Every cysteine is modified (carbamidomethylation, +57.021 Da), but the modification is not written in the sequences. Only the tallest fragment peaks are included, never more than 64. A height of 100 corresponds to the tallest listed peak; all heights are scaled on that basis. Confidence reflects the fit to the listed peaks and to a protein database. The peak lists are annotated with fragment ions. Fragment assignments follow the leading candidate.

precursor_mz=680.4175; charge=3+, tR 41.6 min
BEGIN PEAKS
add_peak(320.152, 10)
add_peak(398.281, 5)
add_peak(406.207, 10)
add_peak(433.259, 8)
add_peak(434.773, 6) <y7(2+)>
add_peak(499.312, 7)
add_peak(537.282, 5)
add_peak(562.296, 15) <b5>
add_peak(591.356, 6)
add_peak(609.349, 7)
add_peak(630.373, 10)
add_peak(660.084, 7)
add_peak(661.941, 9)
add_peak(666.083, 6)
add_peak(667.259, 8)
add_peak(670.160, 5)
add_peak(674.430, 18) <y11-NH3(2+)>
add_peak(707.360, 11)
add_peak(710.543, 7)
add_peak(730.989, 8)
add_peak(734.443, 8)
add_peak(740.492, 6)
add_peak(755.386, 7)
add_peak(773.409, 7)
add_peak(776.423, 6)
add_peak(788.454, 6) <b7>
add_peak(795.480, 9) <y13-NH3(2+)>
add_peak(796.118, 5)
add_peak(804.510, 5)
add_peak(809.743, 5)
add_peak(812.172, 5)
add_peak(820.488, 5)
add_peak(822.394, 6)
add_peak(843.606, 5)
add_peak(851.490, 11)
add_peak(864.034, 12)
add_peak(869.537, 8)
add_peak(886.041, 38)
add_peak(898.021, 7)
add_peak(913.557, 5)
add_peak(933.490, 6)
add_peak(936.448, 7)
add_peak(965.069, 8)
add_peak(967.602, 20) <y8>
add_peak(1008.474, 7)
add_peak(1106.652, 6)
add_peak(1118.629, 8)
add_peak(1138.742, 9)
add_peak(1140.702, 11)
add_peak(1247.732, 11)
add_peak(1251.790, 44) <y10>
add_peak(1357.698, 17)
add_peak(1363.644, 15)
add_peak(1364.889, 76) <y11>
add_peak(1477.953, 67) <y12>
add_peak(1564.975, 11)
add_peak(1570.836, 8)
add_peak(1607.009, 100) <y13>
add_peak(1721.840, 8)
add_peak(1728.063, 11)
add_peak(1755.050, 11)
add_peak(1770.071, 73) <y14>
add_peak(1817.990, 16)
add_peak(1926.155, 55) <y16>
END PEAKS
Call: LGVYELLLK(carb)VRPQQLVK 90%
Mods: carbamylation on K9 | Chemical formula: C95H163N25O24 | Calculated mass: 2038.2303 Da | Mass error: +0.2 ppm | Matched intensity: 52% | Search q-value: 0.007

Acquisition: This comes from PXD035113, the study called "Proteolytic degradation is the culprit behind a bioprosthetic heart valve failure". Biological source: Homo sapiens. The digesting enzyme was trypsin. Mass spectrometer used: maXis.